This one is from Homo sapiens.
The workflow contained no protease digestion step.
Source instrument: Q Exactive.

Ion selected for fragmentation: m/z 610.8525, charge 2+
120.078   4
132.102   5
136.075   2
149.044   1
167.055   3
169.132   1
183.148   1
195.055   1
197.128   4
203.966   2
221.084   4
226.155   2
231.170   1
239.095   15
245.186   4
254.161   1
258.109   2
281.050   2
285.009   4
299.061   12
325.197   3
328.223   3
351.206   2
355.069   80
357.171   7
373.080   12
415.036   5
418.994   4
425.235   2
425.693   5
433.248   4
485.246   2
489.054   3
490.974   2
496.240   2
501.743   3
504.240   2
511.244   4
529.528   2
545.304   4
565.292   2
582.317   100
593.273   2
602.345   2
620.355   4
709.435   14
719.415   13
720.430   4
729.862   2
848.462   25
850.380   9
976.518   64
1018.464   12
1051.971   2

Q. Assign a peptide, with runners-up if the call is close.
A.
1. RPAPPTVEQIL, 0.99

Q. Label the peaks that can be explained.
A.
y1	132.102
y2	245.186
b2	254.161
b3	325.197
b7-H2O 2+	351.206
b10 2+	545.304
p-NH3 2+	602.345
b6	620.355
b7	719.415
b8	848.462
b9	976.518

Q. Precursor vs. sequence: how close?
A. m/z (calc) = 610.8535; error = -1.7 ppm.

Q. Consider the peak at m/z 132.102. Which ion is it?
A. The peak at m/z 132.102 is y1: the last residue (L), charge 1+.